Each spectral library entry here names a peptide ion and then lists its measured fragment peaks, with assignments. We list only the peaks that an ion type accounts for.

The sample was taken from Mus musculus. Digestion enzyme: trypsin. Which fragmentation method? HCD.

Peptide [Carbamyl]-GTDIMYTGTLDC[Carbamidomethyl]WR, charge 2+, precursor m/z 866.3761
mass: 101.035; i: 4; annotation: b1
mass: 136.076; i: 10; annotation: imm. Y
mass: 159.092; i: 4; annotation: imm. W
mass: 175.119; i: 19; annotation: y1
mass: 184.072; i: 14; annotation: b2-H2O
mass: 199.072; i: 3; annotation: internal TD-H2O
mass: 201.123; i: 9; annotation: internal DI-CO
mass: 217.082; i: 9; annotation: internal TD
mass: 229.119; i: 3; annotation: internal DI
mass: 265.118; i: 3; annotation: internal YT
mass: 299.099; i: 84; annotation: b3-H2O
mass: 317.109; i: 98; annotation: b3
mass: 330.166; i: 5; annotation: internal TDI
mass: 344.173; i: 6; annotation: y2-NH3
mass: 361.198; i: 8; annotation: y2
mass: 402.198; i: 38; annotation: a4
mass: 412.182; i: 7; annotation: b4-H2O
mass: 430.193; i: 100; annotation: b4
mass: 504.203; i: 3; annotation: y3-NH3
mass: 521.229; i: 46; annotation: y3
mass: 561.234; i: 19; annotation: b5
mass: 636.255; i: 23; annotation: y4
mass: 749.338; i: 11; annotation: y5
mass: 850.387; i: 13; annotation: y6
mass: 907.409; i: 61; annotation: y7
mass: 990.444; i: 4; annotation: y8-H2O
mass: 1008.456; i: 64; annotation: y8
mass: 1153.507; i: 7; annotation: y9-H2O
mass: 1171.521; i: 75; annotation: y9
mass: 1284.549; i: 9; annotation: y10-H2O
mass: 1302.560; i: 55; annotation: y10
How sure: 0.90